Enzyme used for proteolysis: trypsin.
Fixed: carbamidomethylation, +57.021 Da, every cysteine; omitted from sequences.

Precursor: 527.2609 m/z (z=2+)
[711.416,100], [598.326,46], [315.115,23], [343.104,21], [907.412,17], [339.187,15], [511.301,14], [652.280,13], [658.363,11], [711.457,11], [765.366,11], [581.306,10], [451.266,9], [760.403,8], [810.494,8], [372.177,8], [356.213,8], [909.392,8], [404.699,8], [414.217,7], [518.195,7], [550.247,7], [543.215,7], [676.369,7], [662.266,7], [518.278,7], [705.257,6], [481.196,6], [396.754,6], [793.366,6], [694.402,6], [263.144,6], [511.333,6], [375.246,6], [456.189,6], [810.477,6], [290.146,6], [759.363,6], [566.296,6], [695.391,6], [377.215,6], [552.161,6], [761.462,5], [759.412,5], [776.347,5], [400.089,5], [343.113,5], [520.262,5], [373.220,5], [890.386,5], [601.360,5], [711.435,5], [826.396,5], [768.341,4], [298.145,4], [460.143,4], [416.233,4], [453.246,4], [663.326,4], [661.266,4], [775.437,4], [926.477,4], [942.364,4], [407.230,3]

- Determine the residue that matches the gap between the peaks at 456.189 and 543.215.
  Observed 87.026, residue mass 87.032, matched to serine (S).

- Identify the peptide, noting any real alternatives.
  * Y[Phospho]VISHLNK 99%

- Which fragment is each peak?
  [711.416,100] y6+, [598.326,46] y5+, [315.115,23] a2+, [343.104,21] b2+, [907.412,17] b7+, [339.187,15] ?, [511.301,14] y4+, [652.280,13] ?, [658.363,11] ?, [711.457,11] ?, [765.366,11] a6+, [581.306,10] y5-NH3+, [451.266,9] int. ISHL, [760.403,8] ?, [810.494,8] ?, [372.177,8] ?, [356.213,8] y6++, [909.392,8] ?, [404.699,8] ?, [414.217,7] ?, [518.195,7] ?, [550.247,7] ?, [543.215,7] b4+, [676.369,7] ?, [662.266,7] b5-H2O+, [518.278,7] ?, [705.257,6] ?, [481.196,6] ?, [396.754,6] ?, [793.366,6] b6+, [694.402,6] ?, [263.144,6] ?, [511.333,6] ?, [375.246,6] ?, [456.189,6] b3+, [810.477,6] y7+, [290.146,6] ?, [759.363,6] ?, [566.296,6] ?, [695.391,6] ?, [377.215,6] ?, [552.161,6] ?, [761.462,5] ?, [759.412,5] ?, [776.347,5] ?, [400.089,5] ?, [343.113,5] ?, [520.262,5] ?, [373.220,5] ?, [890.386,5] b7-NH3+, [601.360,5] ?, [711.435,5] ?, [826.396,5] ?, [768.341,4] ?, [298.145,4] ?, [460.143,4] ?, [416.233,4] ?, [453.246,4] ?, [663.326,4] ?, [661.266,4] ?, [775.437,4] ?, [926.477,4] ?, [942.364,4] ?, [407.230,3] ?

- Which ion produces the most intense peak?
  The peak at m/z 711.416 comes from y6+, that is, the last 6 residues (ISHLNK), charge 1+.

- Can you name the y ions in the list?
  y4, y5, y6 and y7.

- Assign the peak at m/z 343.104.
  The peak at m/z 343.104 is assigned to b2+, which represents the first 2 residues (YV), charge 1+.